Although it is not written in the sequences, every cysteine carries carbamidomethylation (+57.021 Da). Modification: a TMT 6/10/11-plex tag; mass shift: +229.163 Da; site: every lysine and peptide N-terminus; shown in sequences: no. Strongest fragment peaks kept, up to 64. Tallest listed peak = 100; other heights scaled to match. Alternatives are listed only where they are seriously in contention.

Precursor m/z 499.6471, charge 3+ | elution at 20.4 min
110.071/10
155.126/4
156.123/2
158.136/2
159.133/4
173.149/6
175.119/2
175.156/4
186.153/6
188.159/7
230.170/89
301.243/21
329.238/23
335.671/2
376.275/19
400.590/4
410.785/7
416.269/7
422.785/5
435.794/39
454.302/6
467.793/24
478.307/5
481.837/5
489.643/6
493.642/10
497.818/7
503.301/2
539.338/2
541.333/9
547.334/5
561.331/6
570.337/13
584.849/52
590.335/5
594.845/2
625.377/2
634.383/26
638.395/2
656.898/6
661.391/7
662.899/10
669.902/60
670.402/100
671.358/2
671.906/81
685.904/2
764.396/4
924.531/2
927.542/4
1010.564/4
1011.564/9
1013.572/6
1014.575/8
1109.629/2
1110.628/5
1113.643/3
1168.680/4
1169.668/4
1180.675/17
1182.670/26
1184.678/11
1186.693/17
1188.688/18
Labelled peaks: [(376.275, "y1 +K"), (410.785, "y3²⁺ +SK"), (454.302, "y4²⁺ +S"), (497.818, "y5²⁺ +S"), (541.333, "y6²⁺ +S"), (584.849, "y7²⁺ +S"), (329.238, "b1 +V"), (416.269, "b2 +S"), (503.301, "b3 +S"), (590.335, "b4 +S"), (764.396, "b6 +SS"), (561.331, "b7²⁺ +K"), (301.243, "a1"), (493.642, "precursor-H2O³⁺"), (230.170, "whole tag")]
Top hit: VSSSSSKK
Certainty: 99%
Chemical formula: C56[13C]12H120N13[15N]3O20
Precursor mass error: +1.1 ppm
Cleavages seen: 7 of 7
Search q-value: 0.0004
Protein: Serine and arginine rich splicing factor 4 (Srsf4, G3V798)
Position in protein: 383-390
Species: Rattus norvegicus
Residues whose order the peaks leave open: none

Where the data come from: The biological material was derived from Rattus norvegicus. Digested with trypsin. Which instrument and fragmentation? Q Exactive and HCD.